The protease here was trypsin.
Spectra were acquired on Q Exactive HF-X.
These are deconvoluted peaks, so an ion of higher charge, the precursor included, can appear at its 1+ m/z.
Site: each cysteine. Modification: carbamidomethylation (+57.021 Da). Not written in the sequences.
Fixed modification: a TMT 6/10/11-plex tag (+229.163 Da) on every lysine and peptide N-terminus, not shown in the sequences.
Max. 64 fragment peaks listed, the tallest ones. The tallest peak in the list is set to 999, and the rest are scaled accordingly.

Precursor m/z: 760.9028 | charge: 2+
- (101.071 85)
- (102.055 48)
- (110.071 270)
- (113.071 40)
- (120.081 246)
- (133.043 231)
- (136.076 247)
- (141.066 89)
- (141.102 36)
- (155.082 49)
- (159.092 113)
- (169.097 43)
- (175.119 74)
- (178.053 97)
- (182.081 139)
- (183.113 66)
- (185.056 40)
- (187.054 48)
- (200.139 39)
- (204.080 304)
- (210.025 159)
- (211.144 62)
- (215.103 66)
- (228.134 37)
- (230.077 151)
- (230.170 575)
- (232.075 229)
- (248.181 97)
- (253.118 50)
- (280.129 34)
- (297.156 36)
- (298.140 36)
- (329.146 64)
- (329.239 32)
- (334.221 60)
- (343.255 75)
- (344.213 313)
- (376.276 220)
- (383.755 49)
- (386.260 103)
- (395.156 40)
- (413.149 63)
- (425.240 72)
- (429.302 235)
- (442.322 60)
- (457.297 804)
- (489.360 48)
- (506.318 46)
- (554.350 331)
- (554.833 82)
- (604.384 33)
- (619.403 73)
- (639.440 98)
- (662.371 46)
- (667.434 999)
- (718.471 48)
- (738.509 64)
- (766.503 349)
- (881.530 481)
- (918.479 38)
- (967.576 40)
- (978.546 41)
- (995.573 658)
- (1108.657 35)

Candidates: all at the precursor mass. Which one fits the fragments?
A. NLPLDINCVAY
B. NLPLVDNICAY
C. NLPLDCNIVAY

Select B (NLPLVDNICAY).

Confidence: 99%
Assignments:
immonium C(cam)	133.043
immonium Y	136.076
y1	182.081
int NI-CO	200.139
int CA-CO	204.080
int LP	211.144
int VD	215.103
int NI	228.134
int DN	230.077
whole tag	230.170
int CA	232.075
y2	253.118
int VDN	329.146
b1	344.213
y3	413.149
int PLVD	425.240
a2	429.302
b2	457.297
b3	554.350
a4	639.440
b4	667.434
a5	738.509
b5	766.503
b6	881.530
a7	967.576
b7-NH3	978.546
b7	995.573
b8	1108.657